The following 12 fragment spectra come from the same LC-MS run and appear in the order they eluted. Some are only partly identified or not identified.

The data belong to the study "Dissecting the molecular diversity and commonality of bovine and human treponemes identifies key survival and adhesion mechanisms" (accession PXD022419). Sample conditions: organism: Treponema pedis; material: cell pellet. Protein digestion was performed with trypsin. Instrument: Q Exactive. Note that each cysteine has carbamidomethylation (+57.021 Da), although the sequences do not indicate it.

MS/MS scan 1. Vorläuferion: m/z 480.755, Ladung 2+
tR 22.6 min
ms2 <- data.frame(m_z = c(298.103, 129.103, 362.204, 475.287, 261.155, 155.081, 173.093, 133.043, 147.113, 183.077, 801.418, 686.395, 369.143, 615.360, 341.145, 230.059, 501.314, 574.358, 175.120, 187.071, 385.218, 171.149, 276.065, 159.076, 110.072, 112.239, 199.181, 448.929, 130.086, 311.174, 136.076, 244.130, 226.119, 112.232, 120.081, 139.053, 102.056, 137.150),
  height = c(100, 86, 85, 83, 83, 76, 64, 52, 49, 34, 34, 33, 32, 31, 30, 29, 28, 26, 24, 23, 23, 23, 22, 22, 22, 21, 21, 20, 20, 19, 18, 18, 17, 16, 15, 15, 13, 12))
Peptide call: EADAVLTNK - 95%
Modified residues: none | Calculated mass: 959.4924 Da
What each peak is:
- y1, 147.113
- y2, 261.155
- y3, 362.204
- y4, 475.287
- y5, 574.358
- y1-H2O, 129.103
- y1-NH3, 130.086
- y2-NH3, 244.130
- b2-H2O, 183.077
- b3-H2O, 298.103
- b4-H2O, 369.143
- a1, 102.056
- a2, 173.093
- internal AD-CO, 159.076
- internal AD, 187.071
Further peaks fit a co-eluting peptide: CDANVNLR/2 at m/z 481.23, with y1 175.120, b2 276.065, y4 501.314, y5 615.360, y6 686.395, y7 801.418

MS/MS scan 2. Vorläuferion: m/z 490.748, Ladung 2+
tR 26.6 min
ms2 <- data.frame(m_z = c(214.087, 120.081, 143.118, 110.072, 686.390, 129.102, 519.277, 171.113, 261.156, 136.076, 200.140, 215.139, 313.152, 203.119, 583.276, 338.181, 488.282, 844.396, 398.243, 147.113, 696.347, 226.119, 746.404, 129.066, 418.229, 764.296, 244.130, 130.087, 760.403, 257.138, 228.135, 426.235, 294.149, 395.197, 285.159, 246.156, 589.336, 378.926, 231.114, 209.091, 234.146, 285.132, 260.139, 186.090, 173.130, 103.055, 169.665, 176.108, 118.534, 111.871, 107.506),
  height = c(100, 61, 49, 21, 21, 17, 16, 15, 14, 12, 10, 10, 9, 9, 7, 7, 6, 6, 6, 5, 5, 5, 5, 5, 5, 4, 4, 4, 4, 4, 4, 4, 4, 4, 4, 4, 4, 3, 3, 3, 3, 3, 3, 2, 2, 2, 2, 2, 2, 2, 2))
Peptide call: FM[Oxidation]PTGGINK - 90%
Modified residues: oxidation on M2 | Calculated mass: 979.4797 Da
What each peak is:
- y1, 147.113
- y2, 261.156
- y5, 488.282
- y6, 589.336
- y7, 686.390
- y1-H2O, 129.102
- y1-NH3, 130.087
- y2-NH3, 244.130
- b2-CH4SO, 231.114
- internal GGI, 228.135
- internal PTGG, 313.152
- internal PTGGI, 426.235
- immonium F, 120.081

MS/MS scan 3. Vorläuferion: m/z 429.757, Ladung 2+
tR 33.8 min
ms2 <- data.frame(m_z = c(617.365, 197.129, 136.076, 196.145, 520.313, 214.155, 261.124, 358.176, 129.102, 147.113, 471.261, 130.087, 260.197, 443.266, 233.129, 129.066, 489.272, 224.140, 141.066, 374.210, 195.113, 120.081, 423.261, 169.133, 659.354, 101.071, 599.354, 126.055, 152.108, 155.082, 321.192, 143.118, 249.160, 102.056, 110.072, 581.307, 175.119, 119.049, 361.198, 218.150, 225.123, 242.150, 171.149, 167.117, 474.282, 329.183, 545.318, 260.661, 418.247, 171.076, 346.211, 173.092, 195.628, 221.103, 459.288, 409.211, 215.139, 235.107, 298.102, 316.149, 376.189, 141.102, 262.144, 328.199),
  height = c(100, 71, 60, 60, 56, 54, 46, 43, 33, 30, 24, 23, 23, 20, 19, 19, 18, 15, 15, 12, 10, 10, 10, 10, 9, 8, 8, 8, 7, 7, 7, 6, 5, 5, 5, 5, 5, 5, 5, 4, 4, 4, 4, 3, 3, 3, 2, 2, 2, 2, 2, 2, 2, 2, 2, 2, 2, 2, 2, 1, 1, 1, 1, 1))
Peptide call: QLPPYIK - 90%
Modified residues: none | Calculated mass: 857.5011 Da
What each peak is:
- y1, 147.113
- y2, 260.197
- y3, 423.261
- y4, 520.313
- y4(2+), 260.661
- y5, 617.365
- b2, 242.150
- y1-H2O, 129.102
- y1-NH3, 130.087
- b2-H2O, 224.140
- b2-NH3, 225.123
- b3-H2O, 321.192
- b4-H2O, 418.247
- b5-H2O, 581.307
- a1, 101.071
- a2, 214.155
- internal PP-CO, 167.117
- internal PP, 195.113
- internal PY-CO, 233.129
- internal PY, 261.124
- internal PPY, 358.176
- internal PYI, 374.210
- internal LPPY, 471.261
- immonium Y, 136.076

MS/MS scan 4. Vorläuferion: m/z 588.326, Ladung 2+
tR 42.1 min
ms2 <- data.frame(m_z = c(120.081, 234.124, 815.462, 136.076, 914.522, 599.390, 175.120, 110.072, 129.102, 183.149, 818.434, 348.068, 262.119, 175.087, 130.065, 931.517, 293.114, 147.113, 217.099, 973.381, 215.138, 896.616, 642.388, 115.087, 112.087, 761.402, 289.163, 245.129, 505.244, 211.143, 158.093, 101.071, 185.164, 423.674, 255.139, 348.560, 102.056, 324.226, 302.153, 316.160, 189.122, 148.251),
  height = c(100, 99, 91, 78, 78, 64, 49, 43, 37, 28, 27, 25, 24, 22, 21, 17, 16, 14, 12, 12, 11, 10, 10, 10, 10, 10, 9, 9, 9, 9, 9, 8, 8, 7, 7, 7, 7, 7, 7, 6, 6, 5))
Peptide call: NFVSEPIITR - 65%; or anything else - 35%
What each peak is:
- y1, 175.120
- y5, 599.390
- y7, 815.462
- y8, 914.522
- b2, 262.119
- y1-NH3, 158.093
- a2, 234.124
- internal PI-CO, 183.149
- internal PI, 211.143
- internal IT, 215.138
- internal PII, 324.226
- immonium E, 102.056
- immonium R-NH3, 112.087
- immonium F, 120.081

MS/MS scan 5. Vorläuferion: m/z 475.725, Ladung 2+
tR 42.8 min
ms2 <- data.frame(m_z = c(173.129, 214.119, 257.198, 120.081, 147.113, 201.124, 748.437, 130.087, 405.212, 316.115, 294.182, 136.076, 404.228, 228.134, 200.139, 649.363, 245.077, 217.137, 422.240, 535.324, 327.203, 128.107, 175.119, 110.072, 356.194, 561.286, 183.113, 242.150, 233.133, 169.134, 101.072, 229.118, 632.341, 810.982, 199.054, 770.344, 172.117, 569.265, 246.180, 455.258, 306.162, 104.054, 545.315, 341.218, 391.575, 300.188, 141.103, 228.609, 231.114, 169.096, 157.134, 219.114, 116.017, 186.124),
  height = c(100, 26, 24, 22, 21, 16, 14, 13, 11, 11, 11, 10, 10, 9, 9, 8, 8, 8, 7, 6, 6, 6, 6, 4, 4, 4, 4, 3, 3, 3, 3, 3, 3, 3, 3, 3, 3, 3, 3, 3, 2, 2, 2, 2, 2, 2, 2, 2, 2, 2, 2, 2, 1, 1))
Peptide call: none found

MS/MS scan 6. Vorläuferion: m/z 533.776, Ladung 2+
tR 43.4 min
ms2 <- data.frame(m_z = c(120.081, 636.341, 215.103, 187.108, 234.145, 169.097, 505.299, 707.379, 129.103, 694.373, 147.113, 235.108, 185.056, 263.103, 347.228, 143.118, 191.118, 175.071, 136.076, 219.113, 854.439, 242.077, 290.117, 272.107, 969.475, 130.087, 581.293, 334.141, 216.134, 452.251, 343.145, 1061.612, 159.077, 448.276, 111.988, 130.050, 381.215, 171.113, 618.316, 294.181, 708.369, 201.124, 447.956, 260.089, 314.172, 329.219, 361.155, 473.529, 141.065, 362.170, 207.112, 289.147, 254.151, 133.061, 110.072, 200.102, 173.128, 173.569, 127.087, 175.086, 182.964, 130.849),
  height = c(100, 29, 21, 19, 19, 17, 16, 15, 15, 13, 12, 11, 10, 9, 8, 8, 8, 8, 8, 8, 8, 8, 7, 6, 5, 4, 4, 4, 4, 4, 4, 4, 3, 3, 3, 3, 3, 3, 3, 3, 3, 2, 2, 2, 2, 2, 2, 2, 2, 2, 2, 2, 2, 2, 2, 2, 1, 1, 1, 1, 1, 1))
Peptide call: DSGIIEASFK - 99%
Modified residues: none | Calculated mass: 1065.5342 Da
What each peak is:
- y1, 147.113
- y2, 294.181
- y3, 381.215
- y4, 452.251
- y5, 581.293
- y6, 694.373
- b3, 260.089
- y1-H2O, 129.103
- y1-NH3, 130.087
- b2-H2O, 185.056
- b3-H2O, 242.077
- a2, 175.071
- internal IEA, 314.172
- immonium F, 120.081
Further peaks fit a co-eluting peptide: VDFAMGTLSK/2 at m/z 534.77, with b2 215.103, y2 234.145, y3 347.228, b3 362.170, y4 448.276, y5 505.299, y6 636.341, y7 707.379, y9 969.475

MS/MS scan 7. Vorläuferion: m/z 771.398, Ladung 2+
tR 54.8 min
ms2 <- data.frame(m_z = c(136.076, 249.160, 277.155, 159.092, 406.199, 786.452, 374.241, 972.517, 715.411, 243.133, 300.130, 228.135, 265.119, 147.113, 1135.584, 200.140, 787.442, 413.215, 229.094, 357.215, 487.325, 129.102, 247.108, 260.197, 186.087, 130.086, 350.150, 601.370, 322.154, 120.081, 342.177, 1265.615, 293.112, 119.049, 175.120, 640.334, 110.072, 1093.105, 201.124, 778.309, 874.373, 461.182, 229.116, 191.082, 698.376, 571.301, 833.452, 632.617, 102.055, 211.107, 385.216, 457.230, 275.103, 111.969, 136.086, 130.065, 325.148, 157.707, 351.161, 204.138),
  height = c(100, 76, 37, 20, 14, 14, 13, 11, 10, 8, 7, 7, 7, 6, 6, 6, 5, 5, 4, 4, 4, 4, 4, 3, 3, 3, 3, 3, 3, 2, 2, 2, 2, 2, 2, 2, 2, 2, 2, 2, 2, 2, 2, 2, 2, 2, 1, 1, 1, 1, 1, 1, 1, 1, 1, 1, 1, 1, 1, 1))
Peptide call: no confident match
Several fragments fit a peptide of similar m/z: YLEYWANNINLK/2 at m/z 770.90, with y1 147.113, y2 260.197, b2 277.155, y3 374.241, b3 406.199, y4 487.325, y5 601.370, y6 715.411, y7 786.452, y9 1135.584

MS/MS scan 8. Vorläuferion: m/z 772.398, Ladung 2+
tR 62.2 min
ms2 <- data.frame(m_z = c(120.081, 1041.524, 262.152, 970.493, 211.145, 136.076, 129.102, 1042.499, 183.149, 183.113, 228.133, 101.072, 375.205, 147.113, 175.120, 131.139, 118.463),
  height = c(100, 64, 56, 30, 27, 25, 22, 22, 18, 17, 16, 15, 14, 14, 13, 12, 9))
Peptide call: GAVFQAGILYFDSR - 85%; or anything else - 15%
Modified residues: none | Calculated mass: 1542.7831 Da
What each peak is:
- y1, 175.120
- y2, 262.152
- y8, 970.493
- y9, 1041.524
- b3, 228.133
- b4, 375.205
- a2, 101.072
- immonium F, 120.081
- immonium Y, 136.076

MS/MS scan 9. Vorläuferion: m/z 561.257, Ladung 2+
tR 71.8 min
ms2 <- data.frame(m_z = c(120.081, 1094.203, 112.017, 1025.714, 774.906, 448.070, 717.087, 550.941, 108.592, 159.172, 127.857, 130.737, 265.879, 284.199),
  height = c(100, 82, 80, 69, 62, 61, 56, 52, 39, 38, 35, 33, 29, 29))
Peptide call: no confident match

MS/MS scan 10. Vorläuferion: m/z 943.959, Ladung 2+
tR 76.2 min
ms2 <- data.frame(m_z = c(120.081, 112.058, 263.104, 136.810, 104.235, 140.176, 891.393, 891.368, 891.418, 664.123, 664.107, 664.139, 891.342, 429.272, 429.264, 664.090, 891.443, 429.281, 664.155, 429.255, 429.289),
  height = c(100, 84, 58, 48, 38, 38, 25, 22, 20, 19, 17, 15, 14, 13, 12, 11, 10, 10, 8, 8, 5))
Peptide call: none found

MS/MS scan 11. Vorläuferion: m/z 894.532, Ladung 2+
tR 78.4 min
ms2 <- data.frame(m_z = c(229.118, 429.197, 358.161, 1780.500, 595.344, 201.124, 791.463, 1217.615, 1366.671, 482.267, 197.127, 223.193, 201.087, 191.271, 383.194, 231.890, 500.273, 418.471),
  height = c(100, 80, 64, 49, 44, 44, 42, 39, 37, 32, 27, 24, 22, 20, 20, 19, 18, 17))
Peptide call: unidentified

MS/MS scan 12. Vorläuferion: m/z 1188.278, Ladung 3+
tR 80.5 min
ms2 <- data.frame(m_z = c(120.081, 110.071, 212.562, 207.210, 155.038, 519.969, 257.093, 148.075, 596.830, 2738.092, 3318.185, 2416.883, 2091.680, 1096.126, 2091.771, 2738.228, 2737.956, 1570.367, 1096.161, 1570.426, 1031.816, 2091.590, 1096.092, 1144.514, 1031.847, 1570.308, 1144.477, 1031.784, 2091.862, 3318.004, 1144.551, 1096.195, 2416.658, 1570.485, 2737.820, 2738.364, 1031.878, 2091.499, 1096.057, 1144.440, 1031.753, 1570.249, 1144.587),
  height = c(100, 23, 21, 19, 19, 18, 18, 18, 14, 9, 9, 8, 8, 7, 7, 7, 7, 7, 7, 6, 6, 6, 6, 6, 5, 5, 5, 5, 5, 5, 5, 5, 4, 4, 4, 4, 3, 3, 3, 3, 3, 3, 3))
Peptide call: no confident match